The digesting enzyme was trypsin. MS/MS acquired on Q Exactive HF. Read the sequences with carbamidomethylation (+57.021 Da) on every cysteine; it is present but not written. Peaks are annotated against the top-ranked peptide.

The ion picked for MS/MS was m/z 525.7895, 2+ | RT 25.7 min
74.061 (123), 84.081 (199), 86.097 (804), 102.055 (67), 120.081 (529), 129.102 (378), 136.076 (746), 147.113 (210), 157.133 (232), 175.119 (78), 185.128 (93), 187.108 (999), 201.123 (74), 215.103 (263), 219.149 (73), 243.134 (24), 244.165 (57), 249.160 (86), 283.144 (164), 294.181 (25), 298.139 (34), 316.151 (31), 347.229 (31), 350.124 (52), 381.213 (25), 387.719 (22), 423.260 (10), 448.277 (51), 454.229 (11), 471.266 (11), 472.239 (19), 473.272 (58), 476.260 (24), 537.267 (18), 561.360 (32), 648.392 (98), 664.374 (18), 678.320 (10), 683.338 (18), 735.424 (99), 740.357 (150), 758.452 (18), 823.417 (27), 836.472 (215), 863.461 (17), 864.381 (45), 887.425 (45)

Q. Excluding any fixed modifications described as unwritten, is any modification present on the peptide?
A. No modifications to list.

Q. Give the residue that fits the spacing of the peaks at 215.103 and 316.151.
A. Measured gap 101.048 versus residue mass 101.048: a match to threonine (T).

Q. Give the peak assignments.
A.
147.113  y1
347.229  y3
448.277  y4
561.360  y5
648.392  y6
735.424  y7
836.472  y8
215.103  b2
316.151  b3
129.102  y1-H2O
298.139  b3-H2O
187.108  a2
201.123  int. VT
74.061  imm(T)
84.081  imm(K-NH3)
86.097  imm(L/I)

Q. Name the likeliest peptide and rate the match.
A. {"DVTSSITTVK": "99%"}

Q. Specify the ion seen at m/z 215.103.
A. The signal at m/z 215.103 is annotated b2: the first 2 residues (DV), charge 1+.